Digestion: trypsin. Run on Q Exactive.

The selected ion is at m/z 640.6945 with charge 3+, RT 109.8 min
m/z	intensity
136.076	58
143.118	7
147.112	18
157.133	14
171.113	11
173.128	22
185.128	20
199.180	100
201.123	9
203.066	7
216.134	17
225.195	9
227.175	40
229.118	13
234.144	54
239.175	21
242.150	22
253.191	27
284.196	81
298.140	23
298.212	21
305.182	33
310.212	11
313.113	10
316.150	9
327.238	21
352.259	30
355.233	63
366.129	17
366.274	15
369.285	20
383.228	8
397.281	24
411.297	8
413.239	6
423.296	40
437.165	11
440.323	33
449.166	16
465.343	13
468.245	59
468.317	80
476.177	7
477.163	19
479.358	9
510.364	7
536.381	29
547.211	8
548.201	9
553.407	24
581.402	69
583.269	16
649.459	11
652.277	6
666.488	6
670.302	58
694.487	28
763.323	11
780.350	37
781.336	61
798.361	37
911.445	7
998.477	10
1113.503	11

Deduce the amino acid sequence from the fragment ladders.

Since the precursor at m/z 640.6945 has charge 3+, its neutral mass is 1919.062 Da.

y ladder as read from the C-terminus, with water plus a proton (19.018) as the base:
y1 147.112: +128.094 = K
y2 234.144: +87.032 = S
y3 305.182: +71.038 = A
y4 468.245: +163.063 = Y
y5 583.269: +115.024 = D
y6 670.302: +87.033 = S
y7 798.361: +128.059 = Q
y8 911.445: +113.084 = L/I
y9 998.477: +87.032 = S
y10 1113.503: +115.026 = D
From the final y ion to the whole peptide (MH+): 806.57 = unidentified residues

b ladder as read from the N-terminus, with a proton (1.007) as the base:
b2 227.175: +226.168 = possibly L/I + L/I
b3 284.196: +57.021 = G
b4 397.281: +113.085 = L/I
b5 510.364: +113.083 = L/I
b6 581.402: +71.038 = A
b7 694.487: +113.085 = L/I

From b 694.487, y 1113.503 and the neutral mass: 113.09 = L/I

Sequence with mass gaps: (226.168 Da)GLLALLDSLQSDYASK. L stands for leucine or isoleucine, which have the same mass.

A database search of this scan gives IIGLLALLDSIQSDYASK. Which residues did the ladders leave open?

- II: calculated 226.168, observed 226.168
Its calculated mass is 1919.062 Da, and the precursor gives 1919.062.

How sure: 0.99
Identified fragments: [(147.11, "y1"), (234.14, "y2"), (305.18, "y3"), (468.25, "y4"), (583.27, "y5"), (670.30, "y6"), (798.36, "y7"), (911.45, "y8"), (998.48, "y9"), (1113.50, "y10"), (227.18, "b2"), (284.20, "b3"), (397.28, "b4"), (510.36, "b5"), (581.40, "b6"), (694.49, "b7"), (216.13, "y2-H2O"), (780.35, "y7-H2O"), (781.34, "y7-NH3"), (199.18, "a2"), (369.29, "a4"), (553.41, "a6"), (666.49, "a7"), (143.12, "int IG-CO"), (157.13, "int LA-CO"), (171.11, "int IG"), (173.13, "int SI-CO"), (185.13, "int LA"), (201.12, "int SI"), (203.07, "int DS"), (229.12, "int LD"), (242.15, "int IQ"), (298.14, "int LDS-H2O"), (298.21, "int LLA"), (316.15, "int LDS"), (355.23, "int GLLA"), (366.13, "int SDY"), (411.30, "int LLAL"), (413.24, "int ALLD"), (437.17, "int SDYA"), (136.08, "immonium Y")]